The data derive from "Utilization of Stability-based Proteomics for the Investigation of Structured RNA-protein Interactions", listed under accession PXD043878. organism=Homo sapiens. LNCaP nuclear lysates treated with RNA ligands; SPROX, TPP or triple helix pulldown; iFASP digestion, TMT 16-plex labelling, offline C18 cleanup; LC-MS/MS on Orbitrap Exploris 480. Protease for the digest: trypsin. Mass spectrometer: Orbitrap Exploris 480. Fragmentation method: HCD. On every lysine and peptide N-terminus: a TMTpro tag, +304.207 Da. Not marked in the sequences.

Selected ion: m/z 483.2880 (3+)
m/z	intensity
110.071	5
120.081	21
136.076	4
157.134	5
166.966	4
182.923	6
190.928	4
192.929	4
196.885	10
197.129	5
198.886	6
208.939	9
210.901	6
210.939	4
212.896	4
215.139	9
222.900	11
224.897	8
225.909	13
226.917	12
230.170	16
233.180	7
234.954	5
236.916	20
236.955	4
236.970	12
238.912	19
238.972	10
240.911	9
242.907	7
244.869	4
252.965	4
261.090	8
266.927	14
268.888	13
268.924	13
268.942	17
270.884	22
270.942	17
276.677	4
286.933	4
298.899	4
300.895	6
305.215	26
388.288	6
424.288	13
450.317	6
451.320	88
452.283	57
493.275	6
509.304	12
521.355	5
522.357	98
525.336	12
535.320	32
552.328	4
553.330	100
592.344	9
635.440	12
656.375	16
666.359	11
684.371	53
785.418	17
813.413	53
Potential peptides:
  FTMELAK 99%
Error: +1.4 ppm
Share of listed intensity explained: 60%
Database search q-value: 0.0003
Neutral mass: 1446.842 Da
Residues whose order the peaks leave open: none
Fragment annotation:
451.320,y1 +K
522.357,y2 +A
635.440,y3 +L
452.283,b1 +F
553.330,b2 +T
684.371,b3 +M
813.413,b4 +E
535.320,b2-H2O
666.359,b3-H2O
424.288,a1
525.336,a2
656.375,a3
785.418,a4
261.090,internal ME
120.081,Imm-F
305.215,cleaved tag